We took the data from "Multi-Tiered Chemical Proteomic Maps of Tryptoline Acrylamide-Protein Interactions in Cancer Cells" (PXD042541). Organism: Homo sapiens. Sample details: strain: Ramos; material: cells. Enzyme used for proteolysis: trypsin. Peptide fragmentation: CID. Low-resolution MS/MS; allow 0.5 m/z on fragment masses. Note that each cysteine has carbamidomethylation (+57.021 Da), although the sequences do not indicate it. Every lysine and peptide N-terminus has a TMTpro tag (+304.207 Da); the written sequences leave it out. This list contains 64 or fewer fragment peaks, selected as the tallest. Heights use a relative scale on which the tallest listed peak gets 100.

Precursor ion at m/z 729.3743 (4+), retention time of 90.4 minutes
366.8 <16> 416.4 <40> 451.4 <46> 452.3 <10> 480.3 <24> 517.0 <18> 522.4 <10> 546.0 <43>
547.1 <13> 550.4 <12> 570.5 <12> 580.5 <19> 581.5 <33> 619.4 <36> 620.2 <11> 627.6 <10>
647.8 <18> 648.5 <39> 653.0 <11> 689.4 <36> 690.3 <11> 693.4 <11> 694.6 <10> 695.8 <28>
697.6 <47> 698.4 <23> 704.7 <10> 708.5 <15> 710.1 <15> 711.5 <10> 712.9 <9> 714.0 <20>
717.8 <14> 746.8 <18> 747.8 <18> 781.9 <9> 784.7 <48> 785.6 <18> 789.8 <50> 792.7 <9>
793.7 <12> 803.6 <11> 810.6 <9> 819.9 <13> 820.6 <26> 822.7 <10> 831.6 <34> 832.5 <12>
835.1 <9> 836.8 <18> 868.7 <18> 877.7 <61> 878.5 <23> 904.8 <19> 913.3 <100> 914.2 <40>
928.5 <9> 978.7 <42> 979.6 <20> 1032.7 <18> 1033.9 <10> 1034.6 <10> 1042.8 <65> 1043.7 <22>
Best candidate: ENALVQMADANQAQLAMNHLSGQR
Conf.: 90%
Other possibilities: none in contention
Formula: C114[13C]7H201N37[15N]2O40S2
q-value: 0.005
Measured neutral mass: 2913.468 Da
Annotation: 913.3 (y17++), 1042.8 (y19++), 877.7 (y16++), 784.7 (y14++), 697.6 (y6+), 978.7 (y18++), 619.4 (b3+), 831.6 (b5+), 698.4 (y6+ iso1), 819.9 (y15++), 832.5 (b5+ iso1), 620.2 (b3+ iso1)